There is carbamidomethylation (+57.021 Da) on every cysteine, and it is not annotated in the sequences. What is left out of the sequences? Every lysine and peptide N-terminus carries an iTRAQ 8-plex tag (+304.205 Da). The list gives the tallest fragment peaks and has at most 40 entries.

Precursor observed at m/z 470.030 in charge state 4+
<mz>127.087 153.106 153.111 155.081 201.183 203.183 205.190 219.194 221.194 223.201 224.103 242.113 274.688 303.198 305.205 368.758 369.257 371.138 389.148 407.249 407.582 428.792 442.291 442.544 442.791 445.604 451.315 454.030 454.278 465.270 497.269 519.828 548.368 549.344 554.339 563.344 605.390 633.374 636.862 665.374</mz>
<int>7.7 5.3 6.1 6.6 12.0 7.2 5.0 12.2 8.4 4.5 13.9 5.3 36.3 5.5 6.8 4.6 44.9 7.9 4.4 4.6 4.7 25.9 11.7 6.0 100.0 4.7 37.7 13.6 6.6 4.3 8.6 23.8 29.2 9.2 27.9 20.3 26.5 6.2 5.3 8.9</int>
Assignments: 451.315 y1 +K, 548.368 y2 +P, 274.688 y2++, 605.390 y3 +G, 303.198 y3++, 497.269 y7++, 369.257 b1++ +K, 442.791 b2++ +F, 519.828 b4++ +PG, 563.344 b5++ +S, 636.862 b6++ +M(ox), 665.374 b7++ +G, 465.270 y7-CH4SO++, 554.339 b5-H2O++, 454.030 prec-CH4SO++++, 127.087 internal PG-CO, 155.081 internal PG, 224.103 internal PGS-H2O, 242.113 internal PGS, 389.148 internal PGSM(ox), 454.278 prec-CH4SO++++ isotope
Leading candidate: KFPGSM(ox)GPK, confident
Modified residues: oxidation on M6 | Formula: C64[13C]21H141N20[15N]3O21S | Monoisotopic mass: 1876.1009 Da | Share of listed intensity explained: 74% | Order not fixed by the main ion series: P3-G4

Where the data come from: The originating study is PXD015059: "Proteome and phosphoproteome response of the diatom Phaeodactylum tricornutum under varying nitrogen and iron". The sample comes from Phaeodactylum tricornutum. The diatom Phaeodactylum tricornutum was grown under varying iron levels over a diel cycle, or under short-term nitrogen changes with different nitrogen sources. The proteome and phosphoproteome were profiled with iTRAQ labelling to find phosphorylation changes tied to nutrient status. Sample conditions: material: cells; fraction: fraction 1. These spectra were measured on LTQ Orbitrap Velos.